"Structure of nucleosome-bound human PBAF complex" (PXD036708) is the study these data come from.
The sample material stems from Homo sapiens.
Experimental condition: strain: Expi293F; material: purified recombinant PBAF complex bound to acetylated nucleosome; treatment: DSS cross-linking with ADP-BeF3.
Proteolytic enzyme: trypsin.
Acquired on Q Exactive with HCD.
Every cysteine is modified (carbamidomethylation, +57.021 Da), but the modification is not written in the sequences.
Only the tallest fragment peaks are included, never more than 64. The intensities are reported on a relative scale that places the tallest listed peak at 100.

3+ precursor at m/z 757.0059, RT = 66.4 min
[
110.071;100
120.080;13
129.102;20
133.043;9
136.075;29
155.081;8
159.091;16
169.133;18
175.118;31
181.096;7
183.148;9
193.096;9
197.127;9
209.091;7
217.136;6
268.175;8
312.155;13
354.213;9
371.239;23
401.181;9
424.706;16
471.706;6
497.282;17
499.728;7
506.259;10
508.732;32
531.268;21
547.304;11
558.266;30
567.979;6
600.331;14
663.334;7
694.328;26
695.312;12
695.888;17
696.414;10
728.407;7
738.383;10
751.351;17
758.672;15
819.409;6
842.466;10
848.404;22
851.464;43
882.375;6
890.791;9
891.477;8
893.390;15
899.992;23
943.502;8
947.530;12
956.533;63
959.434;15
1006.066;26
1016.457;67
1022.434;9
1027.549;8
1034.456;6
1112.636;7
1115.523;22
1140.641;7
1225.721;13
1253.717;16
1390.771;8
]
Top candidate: KDVYPGQCLWEGCEPFQR
Conf.: strong, 90%
PTMs: only the fixed ones; Molecular formula: C100H145N27O30S2; Error: -5.9 ppm; Share of listed intensity explained: 13%; Bond coverage: 4 of 17; Protein: AT-rich interactive domain-containing protein 2 (ARID2, Q68CP9); Measured neutral mass: 2267.996 Da; Termini: one end was not made by the enzyme
Annotated peaks: 175.118 [y1] | 893.390 [y7] | 1022.434 [y8] | 882.375 [y14++] | 506.259 [b4] | 120.080 [imm F] | 133.043 [imm C(cam)] | 136.075 [imm Y] | 159.091 [imm W]